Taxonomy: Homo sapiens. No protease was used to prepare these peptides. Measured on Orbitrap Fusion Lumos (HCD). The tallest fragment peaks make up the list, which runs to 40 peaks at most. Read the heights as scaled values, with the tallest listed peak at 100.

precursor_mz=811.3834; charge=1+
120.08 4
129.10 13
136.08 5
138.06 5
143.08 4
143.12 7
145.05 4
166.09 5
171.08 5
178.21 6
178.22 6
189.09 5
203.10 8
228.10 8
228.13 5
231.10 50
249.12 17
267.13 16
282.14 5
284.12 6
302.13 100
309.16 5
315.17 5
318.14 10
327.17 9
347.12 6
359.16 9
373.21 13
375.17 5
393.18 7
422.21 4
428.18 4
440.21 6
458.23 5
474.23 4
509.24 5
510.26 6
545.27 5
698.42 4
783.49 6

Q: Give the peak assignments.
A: 166.09 y1 +F; 267.13 y2 +T; 510.26 y5 +VGS; 231.10 b2 +TE; 302.13 b3 +A; 458.23 b5 +VG; 249.12 y2-18; 393.18 y4-18; 440.21 b5-18; 203.10 a2; 171.08 int ST-18; 189.09 int ST; 228.13 int AVG; 315.17 int AVGS; 120.08 imm(F)

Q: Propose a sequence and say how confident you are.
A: TEAVGSTF
Conf.: 0.99

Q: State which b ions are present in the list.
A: b2, b3 and b5.

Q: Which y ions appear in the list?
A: y1, y2 and y5.

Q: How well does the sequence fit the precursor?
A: Using the theoretical m/z of 811.3832, one obtains an error of +0.2 ppm.

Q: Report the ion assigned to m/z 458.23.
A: Peak at m/z 458.23, assigned b5: the first 5 residues (TEAVG), charge 1+.